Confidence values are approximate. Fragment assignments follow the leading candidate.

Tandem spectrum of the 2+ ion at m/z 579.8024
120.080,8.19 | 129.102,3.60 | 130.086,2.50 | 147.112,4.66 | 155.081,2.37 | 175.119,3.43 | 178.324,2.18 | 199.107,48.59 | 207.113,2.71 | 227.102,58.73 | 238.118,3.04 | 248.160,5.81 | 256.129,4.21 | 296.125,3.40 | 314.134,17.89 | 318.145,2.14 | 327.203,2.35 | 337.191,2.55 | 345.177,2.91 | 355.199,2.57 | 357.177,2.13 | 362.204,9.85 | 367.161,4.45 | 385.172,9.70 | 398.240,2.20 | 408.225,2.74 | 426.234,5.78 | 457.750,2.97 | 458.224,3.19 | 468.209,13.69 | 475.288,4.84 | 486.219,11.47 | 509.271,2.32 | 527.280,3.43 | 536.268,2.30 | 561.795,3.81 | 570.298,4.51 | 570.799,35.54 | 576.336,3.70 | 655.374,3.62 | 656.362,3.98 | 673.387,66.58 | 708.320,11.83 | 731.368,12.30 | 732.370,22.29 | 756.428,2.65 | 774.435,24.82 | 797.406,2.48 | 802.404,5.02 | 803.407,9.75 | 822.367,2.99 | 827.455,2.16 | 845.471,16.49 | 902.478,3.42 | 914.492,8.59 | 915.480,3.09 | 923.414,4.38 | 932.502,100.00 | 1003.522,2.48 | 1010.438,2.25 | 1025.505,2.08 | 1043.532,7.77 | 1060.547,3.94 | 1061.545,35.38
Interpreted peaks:
- y1, 147.112
- y2, 248.160
- y3, 362.204
- y4, 475.288
- y5, 576.336
- y6, 673.387
- y7, 774.435
- y8, 845.471
- y9, 932.502
- y10, 1061.545
- b2, 227.102
- b3, 314.134
- b4, 385.172
- b5, 486.219
- b8, 797.406
- y1-H2O, 129.102
- y1-NH3, 130.086
- y3-NH3, 345.177
- y6-H2O, 655.374
- y6-NH3, 656.362
- y7-H2O, 756.428
- y8-H2O, 827.455
- y9-H2O, 914.492
- y9-NH3, 915.480
- y9-H2O++, 457.750
- y10-H2O, 1043.532
- b3-H2O, 296.125
- b4-H2O, 367.161
- b5-H2O, 468.209
- a2, 199.107
- a4, 357.177
- a5, 458.224
- parent-H2O++, 570.799
- PTLN internal, 426.234
- PTLNT internal, 527.280
Top hit: PESATPTLNTK
ID confidence: 0.99
Next best: none
Elemental formula: C49H83N13O19 | Calculated monoisotopic mass: 1157.5928 Da | Precursor mass error: -2.2 ppm | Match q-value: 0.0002 | Order not shown by the fragments: none

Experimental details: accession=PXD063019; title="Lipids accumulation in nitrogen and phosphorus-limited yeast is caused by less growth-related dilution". The study covers Yarrowia lipolytica and Rhodotorula toruloides. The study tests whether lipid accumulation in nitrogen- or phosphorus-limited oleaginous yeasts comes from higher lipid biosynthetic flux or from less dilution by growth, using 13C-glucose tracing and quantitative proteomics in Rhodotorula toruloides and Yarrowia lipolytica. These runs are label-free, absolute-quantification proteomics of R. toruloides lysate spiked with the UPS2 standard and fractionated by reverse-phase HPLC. Recorded for this sample: strain: IFO0880; material: cells; method: label-free data-dependent acquisition, Orbitrap Fusion Lumos. Proteolysis was carried out with trypsin. Acquired with HCD fragmentation.